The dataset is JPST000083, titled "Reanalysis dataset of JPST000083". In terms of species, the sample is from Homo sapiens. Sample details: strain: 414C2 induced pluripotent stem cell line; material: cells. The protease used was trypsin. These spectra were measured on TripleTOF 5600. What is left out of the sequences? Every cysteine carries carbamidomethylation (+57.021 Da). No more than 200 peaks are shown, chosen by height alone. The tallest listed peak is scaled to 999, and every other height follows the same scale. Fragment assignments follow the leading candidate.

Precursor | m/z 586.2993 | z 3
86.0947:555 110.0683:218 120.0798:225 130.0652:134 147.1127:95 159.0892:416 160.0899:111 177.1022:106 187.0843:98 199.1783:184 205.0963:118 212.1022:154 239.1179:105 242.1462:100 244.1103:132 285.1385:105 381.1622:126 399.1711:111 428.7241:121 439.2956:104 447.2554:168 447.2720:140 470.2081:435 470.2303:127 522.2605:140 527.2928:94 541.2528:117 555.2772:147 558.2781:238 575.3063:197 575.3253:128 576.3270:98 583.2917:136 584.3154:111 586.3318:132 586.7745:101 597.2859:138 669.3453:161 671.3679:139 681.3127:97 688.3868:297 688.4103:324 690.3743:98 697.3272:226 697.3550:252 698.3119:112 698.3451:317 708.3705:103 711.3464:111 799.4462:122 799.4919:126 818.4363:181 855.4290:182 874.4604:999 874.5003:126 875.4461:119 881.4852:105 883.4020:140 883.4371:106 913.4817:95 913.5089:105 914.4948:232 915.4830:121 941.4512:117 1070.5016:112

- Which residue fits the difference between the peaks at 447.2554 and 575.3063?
  The match is glutamine (Q): gap 128.0509, residue mass 128.0586.

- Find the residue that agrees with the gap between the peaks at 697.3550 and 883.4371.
  The gap is 186.0821, which matches tryptophan (W), residue mass 186.0793.

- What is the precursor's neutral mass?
  Neutral mass = 3 × (m/z − 1.00728) = 1755.876 Da.

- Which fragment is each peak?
  86.0947 imm(L/I) | 110.0683 imm(H) | 120.0798 imm(F) | 147.1127 y1 | 159.0892 imm(W) | 285.1385 b2 | 381.1622 b3-H2O | 399.1711 b3 | 428.7241 y8-H2O++ | 447.2554 y4 | 470.2081 b4 | 522.2605 y9-NH3++ | 558.2781 y5-NH3 | 575.3063 y5 | 583.2917 b5 | 669.3453 a7 | 671.3679 y6-NH3 | 688.4103 y6 | 697.3550 b7 | 799.4462 y7-H2O | 855.4290 a8 | 874.4604 y8 | 883.4371 b8

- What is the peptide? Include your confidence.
    HFNALGGWGELQNSVK - high, 99%

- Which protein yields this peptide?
  Leukotriene A-4 hydrolase (LTA4H, P09960), residues 340 to 355.